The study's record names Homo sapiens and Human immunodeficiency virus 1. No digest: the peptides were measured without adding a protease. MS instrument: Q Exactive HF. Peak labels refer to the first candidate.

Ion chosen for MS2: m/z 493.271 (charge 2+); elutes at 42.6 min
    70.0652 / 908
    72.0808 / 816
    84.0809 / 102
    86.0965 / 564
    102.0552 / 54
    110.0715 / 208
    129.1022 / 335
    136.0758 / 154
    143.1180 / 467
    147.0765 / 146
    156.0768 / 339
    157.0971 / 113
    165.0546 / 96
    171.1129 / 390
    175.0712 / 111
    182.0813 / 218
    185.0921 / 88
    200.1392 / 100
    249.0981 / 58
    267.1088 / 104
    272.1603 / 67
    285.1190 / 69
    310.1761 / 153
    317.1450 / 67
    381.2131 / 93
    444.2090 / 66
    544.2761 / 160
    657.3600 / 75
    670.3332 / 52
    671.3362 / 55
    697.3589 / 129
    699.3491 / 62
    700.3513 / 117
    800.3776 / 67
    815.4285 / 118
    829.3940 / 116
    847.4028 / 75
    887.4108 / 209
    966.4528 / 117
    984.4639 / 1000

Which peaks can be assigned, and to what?
y1 +Y 182.0813, y2 +K 310.1761, y3 +A 381.2131, y4 +Y 544.2761, y5 +I 657.3600, y7 +SA 815.4285, b2 +VA 171.1129, a2 143.1180, internal-SAI 272.1603, imm V 72.0808, imm K-NH3 84.0809, imm L/I 86.0965, imm Y 136.0758

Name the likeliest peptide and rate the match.
* VASAIYAKY	very high

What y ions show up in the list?
y1, y2, y3, y4, y5 and y7.